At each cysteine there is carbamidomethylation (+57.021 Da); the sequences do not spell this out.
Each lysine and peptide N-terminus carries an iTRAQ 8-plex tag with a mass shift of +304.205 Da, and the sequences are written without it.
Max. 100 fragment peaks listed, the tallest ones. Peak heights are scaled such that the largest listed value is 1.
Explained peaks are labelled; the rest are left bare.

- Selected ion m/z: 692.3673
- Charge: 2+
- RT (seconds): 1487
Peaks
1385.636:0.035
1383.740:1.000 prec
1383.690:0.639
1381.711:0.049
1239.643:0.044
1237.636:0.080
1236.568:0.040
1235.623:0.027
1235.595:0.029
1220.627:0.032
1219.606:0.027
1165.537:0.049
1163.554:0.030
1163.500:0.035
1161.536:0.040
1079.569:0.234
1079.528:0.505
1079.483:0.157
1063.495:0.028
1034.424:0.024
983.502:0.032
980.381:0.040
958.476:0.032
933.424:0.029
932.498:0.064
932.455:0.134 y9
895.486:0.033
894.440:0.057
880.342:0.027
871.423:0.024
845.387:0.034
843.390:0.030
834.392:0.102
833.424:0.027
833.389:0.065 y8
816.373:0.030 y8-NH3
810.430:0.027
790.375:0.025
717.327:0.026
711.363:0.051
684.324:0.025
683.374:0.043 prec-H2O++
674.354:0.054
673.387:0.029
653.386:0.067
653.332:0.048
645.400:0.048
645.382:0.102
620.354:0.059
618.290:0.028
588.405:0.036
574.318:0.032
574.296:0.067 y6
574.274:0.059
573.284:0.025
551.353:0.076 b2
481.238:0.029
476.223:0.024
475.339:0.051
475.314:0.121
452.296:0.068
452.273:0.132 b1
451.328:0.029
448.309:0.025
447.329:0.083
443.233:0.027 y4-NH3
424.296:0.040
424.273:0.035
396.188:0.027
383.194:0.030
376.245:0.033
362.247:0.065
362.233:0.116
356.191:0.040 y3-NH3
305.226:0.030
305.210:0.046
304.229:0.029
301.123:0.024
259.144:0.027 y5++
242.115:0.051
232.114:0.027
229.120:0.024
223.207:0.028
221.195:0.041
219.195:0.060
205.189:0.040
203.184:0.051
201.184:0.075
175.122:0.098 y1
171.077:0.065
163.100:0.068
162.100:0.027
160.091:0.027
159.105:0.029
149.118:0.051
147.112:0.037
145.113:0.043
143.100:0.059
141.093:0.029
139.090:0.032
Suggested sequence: FVCVGGSPTR (strong)
Mods: only the fixed ones
Theoretical neutral mass: 1382.7283 Da
Error: -6.0 ppm
Matched intensity: 25%
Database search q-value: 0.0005
Species: Felis catus
Observed mass: 1382.720 Da

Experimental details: The sample comes from Felis catus. Experimental condition: time: 7 days post-infection. Peptides were generated by digestion with trypsin. Acquisition instrument: TripleTOF 5600.